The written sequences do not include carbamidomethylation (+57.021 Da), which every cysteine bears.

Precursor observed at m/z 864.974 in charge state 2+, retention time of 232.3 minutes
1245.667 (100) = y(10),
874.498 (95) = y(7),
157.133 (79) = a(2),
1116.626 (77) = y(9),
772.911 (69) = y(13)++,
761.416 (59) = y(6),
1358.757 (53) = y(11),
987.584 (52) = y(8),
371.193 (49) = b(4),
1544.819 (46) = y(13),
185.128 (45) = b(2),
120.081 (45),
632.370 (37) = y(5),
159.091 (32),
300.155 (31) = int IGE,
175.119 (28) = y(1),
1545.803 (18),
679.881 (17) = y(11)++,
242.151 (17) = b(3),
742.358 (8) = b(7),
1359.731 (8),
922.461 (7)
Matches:
1) AIGELEELLESLKER, high
Mods: none
Elemental formula: C75H129N19O27
Theoretical neutral mass: 1727.9305 Da
Bonds covered: 10 of 14
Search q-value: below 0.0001
Organism: Pseudomonas putida
Measured neutral mass: 1727.933 Da

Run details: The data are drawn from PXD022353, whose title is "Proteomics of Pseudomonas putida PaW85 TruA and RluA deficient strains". The biological material was derived from Pseudomonas putida KT2440. Sample conditions: strain: PaW85 (KT2440 isogenic); material: whole cells; genotype: rluA deletion; medium: M9 glucose + casamino acids; time: mid-log phase. Digested with trypsin. Spectra were acquired on LTQ Orbitrap XL.